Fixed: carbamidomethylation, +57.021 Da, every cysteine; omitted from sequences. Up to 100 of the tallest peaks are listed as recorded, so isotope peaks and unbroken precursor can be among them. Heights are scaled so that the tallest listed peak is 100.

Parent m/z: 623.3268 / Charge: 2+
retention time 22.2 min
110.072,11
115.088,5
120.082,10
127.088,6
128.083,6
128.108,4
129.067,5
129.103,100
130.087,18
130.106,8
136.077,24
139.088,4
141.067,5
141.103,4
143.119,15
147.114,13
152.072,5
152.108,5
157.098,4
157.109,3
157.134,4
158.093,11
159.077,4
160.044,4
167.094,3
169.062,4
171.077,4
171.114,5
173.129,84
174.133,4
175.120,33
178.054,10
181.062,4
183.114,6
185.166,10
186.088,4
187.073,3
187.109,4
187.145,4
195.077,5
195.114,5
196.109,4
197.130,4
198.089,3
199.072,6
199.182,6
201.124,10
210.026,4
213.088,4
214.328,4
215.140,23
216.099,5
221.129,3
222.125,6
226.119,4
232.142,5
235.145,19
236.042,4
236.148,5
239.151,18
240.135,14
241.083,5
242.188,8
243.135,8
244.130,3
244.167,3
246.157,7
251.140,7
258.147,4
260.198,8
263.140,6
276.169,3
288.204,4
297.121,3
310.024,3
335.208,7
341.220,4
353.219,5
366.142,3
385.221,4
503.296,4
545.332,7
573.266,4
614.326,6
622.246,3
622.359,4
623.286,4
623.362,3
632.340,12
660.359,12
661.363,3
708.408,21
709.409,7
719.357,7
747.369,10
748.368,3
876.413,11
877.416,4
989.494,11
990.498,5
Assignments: 175.120 is y1 +R; 288.204 is y2 +L; 503.296 is y4 +TN; 632.340 is y5 +E; 747.369 is y6 +D; 876.413 is y7 +Q(deam); 989.494 is y8 +L; 157.109 is y1-H2O; 158.093 is y1-NH3; 385.221 is y3-NH3; 239.151 is b2-H2O; 240.135 is b2-NH3; 353.219 is b3-NH3; 748.368 is y6 iso1; 877.416 is y7 iso1; 990.498 is y8 iso1
Sequence: QKLQ(deam)DETNLR - 0.99
Molecular formula: C51H88N16O20
Theoretical neutral mass: 1244.6361 Da
Error: +2.4 ppm
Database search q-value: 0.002
Source protein: Glial fibrillary acidic protein (GFAP, P14136)
Species: Homo sapiens
Stretches of unproven order: Q1-K2, T7-N8

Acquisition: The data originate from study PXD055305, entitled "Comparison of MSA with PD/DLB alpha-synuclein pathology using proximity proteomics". Organism: Homo sapiens. Experimental condition: material: post-mortem brain sections (striatum and midbrain, pooled); extract: streptavidin bead capture of BAR-biotinylated proteins. Enzyme: trypsin. Recorded with HCD fragmentation (instrument: Orbitrap Fusion).